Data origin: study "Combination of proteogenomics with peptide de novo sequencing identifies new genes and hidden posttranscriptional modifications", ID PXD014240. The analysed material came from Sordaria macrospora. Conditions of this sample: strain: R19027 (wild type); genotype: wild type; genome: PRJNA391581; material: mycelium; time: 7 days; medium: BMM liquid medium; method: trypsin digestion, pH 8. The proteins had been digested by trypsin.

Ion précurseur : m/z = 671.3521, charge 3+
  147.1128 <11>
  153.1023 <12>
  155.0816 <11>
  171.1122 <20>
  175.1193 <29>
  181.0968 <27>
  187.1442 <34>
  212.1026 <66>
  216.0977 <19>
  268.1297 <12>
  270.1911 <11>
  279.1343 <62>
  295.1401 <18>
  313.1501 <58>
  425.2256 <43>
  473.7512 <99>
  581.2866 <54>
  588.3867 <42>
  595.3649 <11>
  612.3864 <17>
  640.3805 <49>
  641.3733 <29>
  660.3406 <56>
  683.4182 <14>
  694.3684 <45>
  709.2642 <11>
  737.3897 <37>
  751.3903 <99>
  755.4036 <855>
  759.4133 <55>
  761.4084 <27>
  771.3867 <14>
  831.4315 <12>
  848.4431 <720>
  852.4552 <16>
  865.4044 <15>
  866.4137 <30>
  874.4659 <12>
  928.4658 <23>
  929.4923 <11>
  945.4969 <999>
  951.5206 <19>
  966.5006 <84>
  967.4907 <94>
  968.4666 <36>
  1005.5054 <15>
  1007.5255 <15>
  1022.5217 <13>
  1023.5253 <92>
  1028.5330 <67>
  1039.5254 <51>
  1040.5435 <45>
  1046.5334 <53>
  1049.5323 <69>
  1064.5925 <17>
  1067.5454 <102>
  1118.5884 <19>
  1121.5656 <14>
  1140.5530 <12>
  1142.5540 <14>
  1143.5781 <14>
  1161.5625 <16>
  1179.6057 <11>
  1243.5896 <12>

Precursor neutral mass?
Take the m/z, subtract 1.00728, multiply what remains by 3, and you get 2011.034 Da.

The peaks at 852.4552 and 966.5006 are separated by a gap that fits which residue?
The peaks are 114.0454 apart, matching asparagine (N) with residue mass 114.0429.

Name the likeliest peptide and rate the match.
LREAGLDPNTPPGLFQMR (0.99)

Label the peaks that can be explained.
- y1, 175.12
- y4, 581.29
- y5, 694.37
- y6, 751.39
- y7, 848.44
- y8, 945.50
- y9, 1046.53
- b2, 270.19
- b6, 640.38
- b7, 755.40
- b8, 852.46
- b9, 966.50
- b10, 1067.55
- y8-NH3, 928.47
- y9-H2O, 1028.53
- b7-H2O, 737.39
- b10-H2O, 1049.53
- int. PG, 155.08
- int. GL, 171.11
- int. PN, 212.10
- int. NT, 216.10
- int. PNT-H2O, 295.14
- int. PNT, 313.15

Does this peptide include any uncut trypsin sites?
Count: 1. Location: after R2.